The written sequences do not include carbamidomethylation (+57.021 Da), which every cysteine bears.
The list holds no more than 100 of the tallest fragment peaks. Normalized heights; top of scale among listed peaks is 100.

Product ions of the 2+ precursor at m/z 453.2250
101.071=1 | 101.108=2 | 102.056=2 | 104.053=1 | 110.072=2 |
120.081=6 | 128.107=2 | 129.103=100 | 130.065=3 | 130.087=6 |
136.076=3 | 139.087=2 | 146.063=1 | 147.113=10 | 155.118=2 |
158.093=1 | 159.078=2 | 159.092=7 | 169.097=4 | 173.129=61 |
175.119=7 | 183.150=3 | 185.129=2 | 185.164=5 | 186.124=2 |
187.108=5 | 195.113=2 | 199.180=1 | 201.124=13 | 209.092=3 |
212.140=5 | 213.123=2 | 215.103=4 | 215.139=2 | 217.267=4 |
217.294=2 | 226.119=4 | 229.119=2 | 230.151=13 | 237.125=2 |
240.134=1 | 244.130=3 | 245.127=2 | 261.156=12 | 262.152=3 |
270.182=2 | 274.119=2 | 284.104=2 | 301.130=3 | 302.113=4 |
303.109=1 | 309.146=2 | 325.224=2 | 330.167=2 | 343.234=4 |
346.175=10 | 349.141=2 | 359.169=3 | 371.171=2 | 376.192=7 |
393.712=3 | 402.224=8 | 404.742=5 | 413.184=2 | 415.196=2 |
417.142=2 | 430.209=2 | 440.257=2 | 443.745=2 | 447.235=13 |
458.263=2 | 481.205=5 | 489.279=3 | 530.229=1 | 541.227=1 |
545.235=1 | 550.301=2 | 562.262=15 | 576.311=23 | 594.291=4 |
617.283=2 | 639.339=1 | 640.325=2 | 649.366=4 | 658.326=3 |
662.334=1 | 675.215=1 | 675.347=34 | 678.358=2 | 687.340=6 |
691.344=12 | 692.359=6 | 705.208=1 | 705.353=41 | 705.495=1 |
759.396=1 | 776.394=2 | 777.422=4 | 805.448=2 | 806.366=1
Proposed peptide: VDPLCSSK
Probability: 0.90
Error: +3.3 ppm
Bonds covered: 5 of 7
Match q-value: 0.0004
Source protein: G protein-regulated inducer of neurite outgrowth 1 (GPRIN1, Q7Z2K8)
Location: 217-224
Organism: Homo sapiens
Neutral mass: 904.435 Da
Residues whose order the peaks leave open: C5-S7
Peak assignments: 101.11 -> Imm-K; 129.10 -> y1-H2O; 130.09 -> y1-NH3; 147.11 -> y1; 187.11 -> a2; 215.10 -> b2; 346.18 -> y6++; 481.21 -> y4; 594.29 -> y5; 691.34 -> y6; 806.37 -> y7
Another precursor seems to contribute: TKIDWNK, charge 2, m/z 452.75; its peaks: 230.15 -> b2; 261.16 -> y2; 343.23 -> b3; 447.24 -> y3; 458.26 -> b4; 562.26 -> y4; 675.35 -> y5

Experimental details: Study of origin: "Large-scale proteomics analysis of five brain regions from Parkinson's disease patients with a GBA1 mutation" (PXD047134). Sampled organism(s): Homo sapiens. Sample details: material: brain tissue; clinical group: idiopathic Parkinson's disease. The protein sample was treated with trypsin for digestion. Instrument: Q Exactive HF, HCD.